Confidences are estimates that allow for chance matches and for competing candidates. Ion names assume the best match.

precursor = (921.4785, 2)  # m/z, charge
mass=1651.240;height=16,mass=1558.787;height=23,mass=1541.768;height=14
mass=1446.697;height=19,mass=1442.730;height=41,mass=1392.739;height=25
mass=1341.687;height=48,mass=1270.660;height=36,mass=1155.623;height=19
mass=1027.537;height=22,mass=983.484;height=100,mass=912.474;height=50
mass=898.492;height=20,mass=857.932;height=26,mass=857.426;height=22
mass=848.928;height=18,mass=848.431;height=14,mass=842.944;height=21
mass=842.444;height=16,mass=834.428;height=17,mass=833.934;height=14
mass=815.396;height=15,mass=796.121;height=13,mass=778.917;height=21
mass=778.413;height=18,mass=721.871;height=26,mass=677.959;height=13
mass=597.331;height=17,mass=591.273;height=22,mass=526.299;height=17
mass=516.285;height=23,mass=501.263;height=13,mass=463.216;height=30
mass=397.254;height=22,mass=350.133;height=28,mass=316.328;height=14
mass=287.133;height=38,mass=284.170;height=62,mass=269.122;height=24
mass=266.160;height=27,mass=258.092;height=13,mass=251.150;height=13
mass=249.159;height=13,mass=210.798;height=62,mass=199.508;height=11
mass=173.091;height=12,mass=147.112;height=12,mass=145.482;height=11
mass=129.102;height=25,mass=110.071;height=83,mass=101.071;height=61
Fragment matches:
m/z 101.071: Imm-Q
m/z 110.071: Imm-H
m/z 129.102: y1-H2O
m/z 147.112: y1
m/z 173.091: int TA
m/z 251.150: int LH
m/z 266.160: y2-H2O
m/z 269.122: b3-H2O
m/z 284.170: y2
m/z 287.133: b3
m/z 397.254: y3
m/z 501.263: b5
m/z 526.299: y4
m/z 597.331: y5
m/z 721.871: y13²⁺
m/z 778.413: y14²⁺
m/z 778.917: y14²⁺ M+1
m/z 833.934: y15-NH3²⁺
m/z 842.444: y15²⁺
m/z 842.944: y15²⁺ M+1
m/z 848.431: b16²⁺
m/z 848.928: b16²⁺ M+1
m/z 898.492: y8
m/z 912.474: precursor-H2O²⁺
m/z 1027.537: y9
m/z 1155.623: y10
m/z 1270.660: y11
m/z 1341.687: y12
m/z 1442.730: y13
m/z 1541.768: b15-NH3
m/z 1558.787: b15
Candidate: ASQLTADKESLTAELHK, 0.99
Modified residues: none
Calculated mass: 1840.9531 Da
Share of listed intensity explained: 63%
Cleavages seen: 13 of 16
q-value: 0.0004
From protein: Ribosome-binding protein 1-like (LOC116301044, A0A6P8IH09)
Measured neutral mass: 1840.942 Da

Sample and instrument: Source species: Actinia fragacea. Conditions of this sample: extract: SDT buffer protein extract, trypsin digest. Protease for the digest: trypsin. Acquired on Q Exactive HF with HCD.